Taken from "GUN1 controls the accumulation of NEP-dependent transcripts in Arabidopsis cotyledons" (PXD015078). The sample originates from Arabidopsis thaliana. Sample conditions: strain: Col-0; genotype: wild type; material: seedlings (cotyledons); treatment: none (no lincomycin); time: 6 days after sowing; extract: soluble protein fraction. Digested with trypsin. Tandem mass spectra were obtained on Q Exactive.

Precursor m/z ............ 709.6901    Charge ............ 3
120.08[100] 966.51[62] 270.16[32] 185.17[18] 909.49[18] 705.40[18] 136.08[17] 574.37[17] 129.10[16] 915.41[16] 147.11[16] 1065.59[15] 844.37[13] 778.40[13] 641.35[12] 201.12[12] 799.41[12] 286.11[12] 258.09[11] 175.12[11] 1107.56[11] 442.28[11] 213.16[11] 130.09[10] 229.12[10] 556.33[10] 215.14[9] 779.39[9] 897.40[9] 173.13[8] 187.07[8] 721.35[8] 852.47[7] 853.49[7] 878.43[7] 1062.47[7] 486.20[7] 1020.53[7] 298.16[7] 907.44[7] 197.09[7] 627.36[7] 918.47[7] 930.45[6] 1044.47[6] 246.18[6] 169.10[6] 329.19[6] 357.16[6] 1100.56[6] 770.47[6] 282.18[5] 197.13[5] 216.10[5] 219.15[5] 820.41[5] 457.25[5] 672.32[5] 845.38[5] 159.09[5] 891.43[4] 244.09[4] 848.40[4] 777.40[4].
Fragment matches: 147.11 [y1 +K] | 246.18 [y2 +V] | 574.37 [y5 +SQL] | 705.40 [y6 +M] | 852.47 [y7 +F] | 909.49 [y8 +G] | 966.51 [y9 +G] | 1065.59 [y10 +V] | 213.16 [b2 +LV] | 672.32 [b7] | 844.37 [b9 +GD] | 915.41 [b10 +A] | 1062.47 [b11 +F] | 129.10 [y1-H2O] | 130.09 [y1-NH3] | 891.43 [y18-H2O++] | 897.40 [b10-H2O] | 1044.47 [b11-H2O] | 185.17 [a2] | 187.07 [internal-DA] | 216.10 [internal-SQ] | 244.09 [internal-N[Deamidated]GA] | 329.19 [internal-SQL] | 120.08 [Imm-F]
Proposed peptide: LVDTN[Deamidated]GAGDAFVGGFMSQLVK
Estimated probability: 0.90
Other possibilities: -
Mods: deamidation on N5
Chemical formula: C94H147N23O31S
Calculated mass: 2126.0354 Da
Error: +6.1 ppm
Intensity explained: 54%
Backbone bonds with an ion: 12 of 20
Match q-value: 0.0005
Stretches of unproven order: L1-V2, D3-A7, G8-D9, S17-L19